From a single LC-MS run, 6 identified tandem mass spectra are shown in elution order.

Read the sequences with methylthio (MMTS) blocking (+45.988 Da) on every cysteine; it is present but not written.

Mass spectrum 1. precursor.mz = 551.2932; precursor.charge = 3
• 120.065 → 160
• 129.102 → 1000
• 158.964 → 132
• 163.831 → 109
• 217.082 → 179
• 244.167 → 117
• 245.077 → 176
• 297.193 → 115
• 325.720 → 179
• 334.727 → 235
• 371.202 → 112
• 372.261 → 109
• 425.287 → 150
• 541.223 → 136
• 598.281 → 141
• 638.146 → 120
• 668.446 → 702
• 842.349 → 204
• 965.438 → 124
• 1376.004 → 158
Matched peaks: y2 +PK 244.167; y3 +K 372.261; y6 +PAK 668.446; y6 2+ 334.727; b2 +DE 245.077; b8 842.349; y1-H2O 129.102; a2 217.082; AKP internal 297.193; PAKK internal 425.287; PADDAA internal 541.223
Interpretation: DEAKPADDAAPAKKPK 90%
Source protein: Elongation factor 1-gamma 2 (TEF4, P36008)

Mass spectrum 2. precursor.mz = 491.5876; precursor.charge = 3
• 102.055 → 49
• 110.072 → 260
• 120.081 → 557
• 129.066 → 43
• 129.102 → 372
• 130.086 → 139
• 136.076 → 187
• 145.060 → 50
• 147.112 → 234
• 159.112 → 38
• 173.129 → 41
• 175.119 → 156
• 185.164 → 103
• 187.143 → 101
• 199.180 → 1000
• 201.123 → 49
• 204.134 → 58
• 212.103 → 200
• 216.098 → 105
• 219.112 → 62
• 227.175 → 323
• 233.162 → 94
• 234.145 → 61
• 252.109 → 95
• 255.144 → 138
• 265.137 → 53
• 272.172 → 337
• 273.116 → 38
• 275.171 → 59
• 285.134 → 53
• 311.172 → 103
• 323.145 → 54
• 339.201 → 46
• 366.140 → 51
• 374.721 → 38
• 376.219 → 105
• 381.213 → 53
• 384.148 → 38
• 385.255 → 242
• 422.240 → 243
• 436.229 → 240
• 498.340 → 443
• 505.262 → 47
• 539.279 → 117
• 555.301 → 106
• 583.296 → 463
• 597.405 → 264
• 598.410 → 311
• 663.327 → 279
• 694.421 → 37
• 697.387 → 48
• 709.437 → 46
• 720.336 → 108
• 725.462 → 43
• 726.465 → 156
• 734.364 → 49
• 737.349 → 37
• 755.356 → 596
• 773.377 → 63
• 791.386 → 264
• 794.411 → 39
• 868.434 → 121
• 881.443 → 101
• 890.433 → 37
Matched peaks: y1 +K 147.112; y4 +GAT 376.219; y5 +E 505.262; y7 +GT 663.327; y8 +A 734.364; y9 +G 791.386; b2 +HN 252.109; b3 +A 323.145; b4 +L 436.229; b5 +F 583.296; y1-H2O 129.102; y1-NH3 130.086; y9-H2O 773.377; a5 555.301; imm. E 102.055; imm. H 110.072; imm. F 120.081
Interpretation: HNALFVGAGTEGATK 99%
Source protein: Nuclear protein STH1/NPS1 (STH1, P32597)
Probably mixed in: LISEGTFSK, 2+, precursor 491.27. Ions: b2 227.175; y2 234.145; y3 381.213; y5 539.279; y7 755.356; y8 868.434

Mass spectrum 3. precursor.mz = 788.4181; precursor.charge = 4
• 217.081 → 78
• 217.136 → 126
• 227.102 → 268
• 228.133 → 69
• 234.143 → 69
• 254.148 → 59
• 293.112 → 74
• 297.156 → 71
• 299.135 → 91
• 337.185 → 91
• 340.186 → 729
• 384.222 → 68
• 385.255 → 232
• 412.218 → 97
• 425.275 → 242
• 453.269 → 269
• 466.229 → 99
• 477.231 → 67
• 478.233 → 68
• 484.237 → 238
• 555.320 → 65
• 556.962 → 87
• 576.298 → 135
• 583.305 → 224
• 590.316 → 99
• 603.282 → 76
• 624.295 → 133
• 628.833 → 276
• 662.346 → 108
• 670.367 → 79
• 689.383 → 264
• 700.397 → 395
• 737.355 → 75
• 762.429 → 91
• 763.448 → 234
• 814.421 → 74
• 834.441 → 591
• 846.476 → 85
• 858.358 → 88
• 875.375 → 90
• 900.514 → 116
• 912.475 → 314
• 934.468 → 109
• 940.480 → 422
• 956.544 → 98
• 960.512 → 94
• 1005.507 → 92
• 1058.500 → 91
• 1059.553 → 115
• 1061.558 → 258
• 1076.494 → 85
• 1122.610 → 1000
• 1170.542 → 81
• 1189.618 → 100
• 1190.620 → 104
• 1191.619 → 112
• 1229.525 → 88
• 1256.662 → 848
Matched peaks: y3 +PLR 385.255; y7 763.448; y8 +H 900.514; y11 +PQM 1256.662; y11 2+ 628.833; y15 2+ 834.441; y17 2+ +PD 940.480; b5 576.298; b6 +L 689.383; b9 +PGL 956.544; PSN internal 299.135; PSNI internal 412.218; ELLP internal 453.269; AYEL internal 477.231; PGLSE internal 484.237; PGLSEV internal 583.305; PDPSNI internal 624.295
Interpretation: VAYELLPGLSEVPDPSNIPQMHAGHIPLR 90%
Source protein: Pheromone-processing carboxypeptidase KEX1 (KEX1, P09620)

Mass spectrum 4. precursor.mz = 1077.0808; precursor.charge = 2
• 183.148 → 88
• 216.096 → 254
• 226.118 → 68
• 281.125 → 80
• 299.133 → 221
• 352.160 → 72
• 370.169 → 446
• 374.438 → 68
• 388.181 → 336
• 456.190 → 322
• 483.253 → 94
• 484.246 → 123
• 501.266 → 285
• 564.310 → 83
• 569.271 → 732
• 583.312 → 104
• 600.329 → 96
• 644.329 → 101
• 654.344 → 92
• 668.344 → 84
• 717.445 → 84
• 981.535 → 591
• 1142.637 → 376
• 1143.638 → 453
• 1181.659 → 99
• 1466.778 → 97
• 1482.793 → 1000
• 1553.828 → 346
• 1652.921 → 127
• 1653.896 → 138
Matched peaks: y8 981.535; y10 +SL 1181.659; y13 +PGF 1482.793; y14 +A 1553.828; b2 +NT 216.096; b4 +TA 388.181; b5 +I 501.266; b6 +V 600.329; b3-H2O 299.133; b4-H2O 370.169; b5-H2O 483.253; b6-NH3 583.312; b7-NH3 654.344; APG internal 226.118
Interpretation: NTTAIVAPGFSLPYFINSLK 90%
Source protein: Sulfite reductase [NADPH] flavoprotein component (MET10, P39692)

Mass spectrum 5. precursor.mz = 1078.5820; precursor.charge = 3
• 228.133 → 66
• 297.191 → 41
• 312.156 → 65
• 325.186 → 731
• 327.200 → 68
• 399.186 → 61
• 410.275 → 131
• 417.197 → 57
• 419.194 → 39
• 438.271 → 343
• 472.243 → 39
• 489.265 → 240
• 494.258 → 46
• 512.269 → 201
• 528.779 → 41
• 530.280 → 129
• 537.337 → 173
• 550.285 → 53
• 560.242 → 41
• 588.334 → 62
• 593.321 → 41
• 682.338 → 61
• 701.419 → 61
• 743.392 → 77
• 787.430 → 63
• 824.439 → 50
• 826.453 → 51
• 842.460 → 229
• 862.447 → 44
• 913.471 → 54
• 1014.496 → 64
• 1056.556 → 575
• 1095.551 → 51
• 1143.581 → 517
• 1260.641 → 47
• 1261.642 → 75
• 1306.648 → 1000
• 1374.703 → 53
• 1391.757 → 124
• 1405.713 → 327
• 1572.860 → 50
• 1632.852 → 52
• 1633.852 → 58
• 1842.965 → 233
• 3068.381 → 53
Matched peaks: y4 489.265; y5 +V 588.334; y6 +L 701.419; y9 +PEE 1056.556; y9 2+ 528.779; y10 +S 1143.581; y11 +Y 1306.648; y12 +V 1405.713; y14 +NL 1632.852; b4 417.197; b5 +I 530.280; b7 +VN 743.392; b8 +V 842.460; y4-NH3 472.243; b3-H2O 312.156; b4-H2O 399.186; b5-H2O 512.269; b12-H2O 1260.641; b13-NH3 1374.703; IN internal 228.133; PIN internal 325.186; IVN internal 327.200; IPIN internal 438.271; PINLV internal 537.337; PEELVN internal 682.338; y14 isotope 1633.852
Interpretation: VTESIVNVSTTFIPINLVYSPEELVNVEK 90%
Source protein: Tricalbin-3 (TCB3, Q03640)

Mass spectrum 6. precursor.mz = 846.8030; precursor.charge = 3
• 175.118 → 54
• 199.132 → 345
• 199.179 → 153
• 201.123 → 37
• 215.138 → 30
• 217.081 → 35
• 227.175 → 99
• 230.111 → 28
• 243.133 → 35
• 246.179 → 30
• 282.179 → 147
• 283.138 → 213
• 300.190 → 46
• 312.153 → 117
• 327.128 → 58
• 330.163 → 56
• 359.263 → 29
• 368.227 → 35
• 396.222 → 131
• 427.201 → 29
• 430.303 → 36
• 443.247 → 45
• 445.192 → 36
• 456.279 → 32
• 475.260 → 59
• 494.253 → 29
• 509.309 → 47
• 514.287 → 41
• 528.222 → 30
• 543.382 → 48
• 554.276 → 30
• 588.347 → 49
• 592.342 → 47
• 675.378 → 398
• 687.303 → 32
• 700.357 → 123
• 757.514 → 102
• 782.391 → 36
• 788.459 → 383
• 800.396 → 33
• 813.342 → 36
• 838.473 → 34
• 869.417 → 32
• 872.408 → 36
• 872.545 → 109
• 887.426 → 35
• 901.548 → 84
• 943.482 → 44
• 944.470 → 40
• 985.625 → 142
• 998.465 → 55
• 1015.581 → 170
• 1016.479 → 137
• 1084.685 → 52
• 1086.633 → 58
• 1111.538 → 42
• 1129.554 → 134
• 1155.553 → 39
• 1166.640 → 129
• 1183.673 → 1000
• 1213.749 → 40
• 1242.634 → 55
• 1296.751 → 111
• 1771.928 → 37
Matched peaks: y1 +R 175.118; y4 +NSV 475.260; y5 +L 588.347; y6 +S 675.378; y7 +L 788.459; y8 +L 901.548; y9 +N 1015.581; y10 +A 1086.633; y11 +P 1183.673; y11 2+ 592.342; y12 +L 1296.751; b2 +LS 201.123; b3 +E 330.163; b4 +I 443.247; b8 887.426; b9 +E 1016.479; b10 +I 1129.554; b11 +L 1242.634; y11-NH3 1166.640; b3-H2O 312.153; b5-H2O 554.276; b8-H2O 869.417; b9-H2O 998.465; b10-H2O 1111.538; IL-CO internal 199.179; EI-CO internal 215.138; SE internal 217.081; IL internal 227.175; EI internal 243.133; LPA internal 282.179; PAN internal 283.138; LPAN internal 396.222; ESLD internal 445.192; PANLL internal 509.309
Interpretation: LSEIESLDEILLPANLLSLNSVR 99%
Source protein: Signal recognition particle subunit SRP68 (SRP68, P38687)

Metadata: Material from Saccharomyces cerevisiae was analysed. Recorded for this sample: material: whole cell lysate, affinity pulldown eluate; medium: YPD; time: mid-exponential phase. Proteins were subjected to digestion with trypsin. The instrument was Q Exactive.